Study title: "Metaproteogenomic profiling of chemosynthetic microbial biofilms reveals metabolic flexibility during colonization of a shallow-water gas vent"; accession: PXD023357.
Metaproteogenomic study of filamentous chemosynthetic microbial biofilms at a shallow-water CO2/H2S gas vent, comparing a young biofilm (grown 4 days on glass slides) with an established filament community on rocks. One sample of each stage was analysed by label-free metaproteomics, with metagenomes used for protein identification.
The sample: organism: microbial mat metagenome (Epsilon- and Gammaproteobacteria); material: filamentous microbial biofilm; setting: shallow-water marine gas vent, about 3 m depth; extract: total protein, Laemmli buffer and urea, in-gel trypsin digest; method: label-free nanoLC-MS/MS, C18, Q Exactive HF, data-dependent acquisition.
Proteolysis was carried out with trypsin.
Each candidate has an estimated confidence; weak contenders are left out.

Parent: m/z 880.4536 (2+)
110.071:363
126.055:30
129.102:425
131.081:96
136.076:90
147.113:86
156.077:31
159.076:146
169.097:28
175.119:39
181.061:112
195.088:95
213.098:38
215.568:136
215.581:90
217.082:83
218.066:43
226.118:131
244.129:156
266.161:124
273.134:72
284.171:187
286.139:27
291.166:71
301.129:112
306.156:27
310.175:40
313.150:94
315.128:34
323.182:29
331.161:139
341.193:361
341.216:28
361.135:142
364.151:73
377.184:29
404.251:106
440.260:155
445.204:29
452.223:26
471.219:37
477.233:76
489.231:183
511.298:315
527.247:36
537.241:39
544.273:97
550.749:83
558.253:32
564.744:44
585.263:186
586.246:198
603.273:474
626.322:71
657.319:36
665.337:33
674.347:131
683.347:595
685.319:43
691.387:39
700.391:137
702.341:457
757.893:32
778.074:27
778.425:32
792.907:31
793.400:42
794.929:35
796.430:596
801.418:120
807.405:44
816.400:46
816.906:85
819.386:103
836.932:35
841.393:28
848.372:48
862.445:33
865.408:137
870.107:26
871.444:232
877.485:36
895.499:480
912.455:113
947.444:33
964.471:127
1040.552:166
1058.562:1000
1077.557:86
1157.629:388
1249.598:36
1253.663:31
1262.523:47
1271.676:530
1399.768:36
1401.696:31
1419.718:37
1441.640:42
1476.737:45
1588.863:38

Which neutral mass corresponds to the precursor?
Evaluating 2 × (m/z − 1.00728) gives 1758.893 Da.

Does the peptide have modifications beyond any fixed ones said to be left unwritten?
Negative.

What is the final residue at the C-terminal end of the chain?
That is lysine (K).

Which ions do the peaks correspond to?
110.071 imm. H, 129.102 y1-H2O, 131.081 a2, 136.076 imm. Y, 147.113 y1, 159.076 b2, 195.088 GH internal, 244.129 DK internal, 266.161 y2-H2O, 284.171 y2, 286.139 IGD internal, 313.150 SDK-H2O internal, 323.182 y3-H2O, 331.161 SDK internal, 341.193 y3, 361.135 b4, 377.184 NVY internal, 440.260 y4, 445.204 SDKN internal, 471.219 b5-H2O, 489.231 b5, 511.298 y5, 585.263 b6-H2O, 586.246 b6-NH3, 603.273 b6, 626.322 y6, 665.337 y7-H2O, 674.347 a7, 683.347 y7, 685.319 b7-NH3, 691.387 y13-H2O²⁺, 700.391 y13²⁺, 702.341 b7, 778.425 y8-H2O, 792.907 y15-NH3²⁺, 796.430 y8, 801.418 y15²⁺, 807.405 b16²⁺, 836.932 y16²⁺, 848.372 b8-NH3, 865.408 b8, 871.444 precursor-H2O²⁺, 877.485 y9-H2O, 895.499 y9, 947.444 b9-NH3, 964.471 b9, 1040.552 y10-H2O, 1058.562 y10, 1077.557 b10, 1157.629 y11, 1249.598 b12, 1253.663 y12-H2O, 1271.676 y12, 1399.768 y13, 1401.696 b14-H2O, 1419.718 b14, 1476.737 b15

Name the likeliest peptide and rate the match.
SASDKNVYVIGDAVGHK
How sure: 99%

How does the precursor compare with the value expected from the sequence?
That is an error of +1.5 ppm, since the calculated m/z is 880.4523.

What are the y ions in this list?
y1, y2, y3, y4, y5, y6, y7, y8, y9, y10, y11, y12, y13, y15 and y16.

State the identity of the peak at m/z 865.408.
Identity of m/z 865.408: b8 - the first 8 residues (SASDKNVY), charge 1+.

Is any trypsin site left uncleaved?
1 left uncut: after K5.